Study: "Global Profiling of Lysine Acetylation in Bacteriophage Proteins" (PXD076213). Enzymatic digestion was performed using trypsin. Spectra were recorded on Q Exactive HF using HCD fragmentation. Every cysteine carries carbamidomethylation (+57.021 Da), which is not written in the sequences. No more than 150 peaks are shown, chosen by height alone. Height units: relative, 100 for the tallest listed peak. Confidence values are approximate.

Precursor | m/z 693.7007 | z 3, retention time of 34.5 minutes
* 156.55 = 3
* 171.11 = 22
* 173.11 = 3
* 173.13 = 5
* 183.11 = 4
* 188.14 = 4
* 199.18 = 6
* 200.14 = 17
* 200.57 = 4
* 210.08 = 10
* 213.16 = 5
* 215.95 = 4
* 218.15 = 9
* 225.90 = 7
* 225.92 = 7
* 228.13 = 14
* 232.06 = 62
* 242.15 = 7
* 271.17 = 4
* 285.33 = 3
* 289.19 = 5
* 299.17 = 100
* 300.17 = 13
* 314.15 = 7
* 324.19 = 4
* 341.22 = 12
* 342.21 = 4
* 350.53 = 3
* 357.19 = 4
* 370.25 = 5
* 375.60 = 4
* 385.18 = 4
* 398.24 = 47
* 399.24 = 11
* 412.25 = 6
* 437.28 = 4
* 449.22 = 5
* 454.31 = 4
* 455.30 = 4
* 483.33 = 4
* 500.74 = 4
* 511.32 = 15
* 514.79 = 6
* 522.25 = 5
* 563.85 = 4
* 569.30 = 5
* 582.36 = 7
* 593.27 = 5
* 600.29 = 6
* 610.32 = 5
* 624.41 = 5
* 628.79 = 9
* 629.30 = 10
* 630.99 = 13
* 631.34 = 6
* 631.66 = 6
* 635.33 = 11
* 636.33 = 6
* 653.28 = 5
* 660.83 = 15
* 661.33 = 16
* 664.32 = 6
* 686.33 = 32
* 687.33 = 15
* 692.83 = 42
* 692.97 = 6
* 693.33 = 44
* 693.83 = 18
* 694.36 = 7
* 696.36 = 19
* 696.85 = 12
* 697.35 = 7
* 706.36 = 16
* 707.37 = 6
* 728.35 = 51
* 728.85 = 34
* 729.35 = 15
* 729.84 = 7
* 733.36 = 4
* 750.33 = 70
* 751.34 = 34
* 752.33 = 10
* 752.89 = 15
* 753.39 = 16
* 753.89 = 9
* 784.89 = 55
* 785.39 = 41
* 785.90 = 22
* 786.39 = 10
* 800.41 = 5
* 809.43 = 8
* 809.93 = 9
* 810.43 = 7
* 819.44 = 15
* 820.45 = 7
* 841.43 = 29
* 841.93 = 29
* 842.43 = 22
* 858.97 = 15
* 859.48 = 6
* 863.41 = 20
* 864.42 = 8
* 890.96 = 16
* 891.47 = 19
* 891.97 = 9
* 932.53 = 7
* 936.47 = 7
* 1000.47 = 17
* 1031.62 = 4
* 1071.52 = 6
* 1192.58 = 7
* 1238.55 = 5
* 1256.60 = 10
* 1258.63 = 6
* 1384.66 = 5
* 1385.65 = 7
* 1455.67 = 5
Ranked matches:
  GIQVIIAGAGGAAHLPGM(ox)CAAK (confident, 99%)
Chemical formula: C89H151N27O26S2
Mass error: +1.8 ppm
Bonds covered: 17 of 21
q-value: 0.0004
Precursor neutral mass: 2078.080 Da
Order taken from the database: G1-I2, G11-A12, G17-M18, A21-K22
Peak annotations: 171.11 is b2, 200.14 is y2-H2O, 213.16 is int(VI), 218.15 is y2, 228.13 is int(QV), 242.15 is int(IQ), 271.17 is a3, 289.19 is y3, 299.17 is b3, 300.17 is b3 13C, 341.22 is int(IQV), 398.24 is b4, 399.24 is b4 13C, 449.22 is y4, 483.33 is a5, 500.74 is y9^2+, 511.32 is b5, 600.29 is y12^2+, 624.41 is b6, 628.79 is y13^2+, 653.28 is y6, 664.32 is y14^2+, 728.35 is y16^2+, 728.85 is y16^2+ 13C, 729.35 is y16^2+ 13C2, 729.84 is y16^2+ 13C3, 750.33 is y7, 751.34 is y7 13C, 752.33 is y7 13C2, 752.89 is y17-CH4SO^2+, 753.39 is y17-CH4SO^2+ 13C, 753.89 is y17-CH4SO^2+ 13C2, 784.89 is y17^2+, 785.39 is y17^2+ 13C, 785.90 is y17^2+ 13C2, 809.43 is y18-CH4SO^2+, 809.93 is y18-CH4SO^2+ 13C, 841.43 is y18^2+, 841.93 is y18^2+ 13C, 842.43 is y18^2+ 13C2, 858.97 is y19-CH4SO^2+, 859.48 is y19-CH4SO^2+ 13C, 863.41 is y8, 890.96 is y19^2+, 891.47 is y19^2+ 13C, 891.97 is y19^2+ 13C2, 936.47 is y9-CH4SO, 1000.47 is y9, 1071.52 is y10, 1192.58 is y13-CH4SO, 1256.60 is y13, 1384.66 is y15, 1385.65 is y15 13C, 1455.67 is y16